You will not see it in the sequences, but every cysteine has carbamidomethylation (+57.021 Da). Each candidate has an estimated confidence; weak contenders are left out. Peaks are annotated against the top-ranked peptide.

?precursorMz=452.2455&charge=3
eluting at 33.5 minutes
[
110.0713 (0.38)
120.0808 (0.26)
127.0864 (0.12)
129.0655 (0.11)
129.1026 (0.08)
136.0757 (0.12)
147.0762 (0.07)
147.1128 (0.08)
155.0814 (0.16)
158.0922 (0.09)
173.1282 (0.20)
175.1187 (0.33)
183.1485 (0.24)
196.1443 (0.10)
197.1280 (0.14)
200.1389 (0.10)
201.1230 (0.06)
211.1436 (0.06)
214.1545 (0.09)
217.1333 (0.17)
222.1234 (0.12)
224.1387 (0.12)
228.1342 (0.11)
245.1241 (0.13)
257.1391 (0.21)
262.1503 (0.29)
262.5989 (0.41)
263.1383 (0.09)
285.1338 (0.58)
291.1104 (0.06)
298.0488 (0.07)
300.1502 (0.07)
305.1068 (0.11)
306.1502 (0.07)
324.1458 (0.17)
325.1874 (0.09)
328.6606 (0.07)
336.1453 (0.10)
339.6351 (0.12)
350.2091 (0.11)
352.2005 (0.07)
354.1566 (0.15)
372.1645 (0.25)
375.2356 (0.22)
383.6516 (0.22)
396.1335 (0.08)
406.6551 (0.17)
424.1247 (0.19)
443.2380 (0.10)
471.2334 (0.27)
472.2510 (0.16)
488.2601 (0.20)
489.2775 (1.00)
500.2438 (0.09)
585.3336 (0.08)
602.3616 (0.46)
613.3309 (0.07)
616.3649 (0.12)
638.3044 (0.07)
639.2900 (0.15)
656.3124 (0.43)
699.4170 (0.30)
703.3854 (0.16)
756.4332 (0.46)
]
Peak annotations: {"175.12": "y1 +R", "262.15": "y2 +S", "375.24": "y3 +I", "489.28": "y4 +N", "602.36": "y5 +L", "699.42": "y6 +P", "350.21": "y6^2+", "756.43": "y7 +G", "285.13": "b2 +HF", "372.16": "b3 +S", "471.23": "b4 +V", "300.15": "b5^2+ +Q", "656.31": "b6 +G", "328.66": "b6^2+", "158.09": "y1-NH3", "245.12": "y2-NH3", "472.25": "y4-NH3", "585.33": "y5-NH3", "354.16": "b3-H2O", "638.30": "b6-H2O", "639.29": "b6-NH3", "257.14": "a2", "443.24": "a4", "127.09": "GP-CO internal", "155.08": "GP internal", "173.13": "IS-CO internal", "183.15": "PL-CO internal", "200.14": "VQ-CO internal", "201.12": "IS internal", "211.14": "PL internal", "228.13": "VQ internal", "325.19": "PLN internal", "110.07": "imm. H", "120.08": "imm. F"}
Ranking:
1. HFSVQGPLNISR: 99%
PTMs: none
Theoretical neutral mass: 1353.7153 Da
Precursor error: -0.5 ppm
Neutral mass: 1353.715 Da
Order taken from the database: H1-F2

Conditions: Digestion: trypsin. Precursors were fragmented using HCD; instrument: Q Exactive.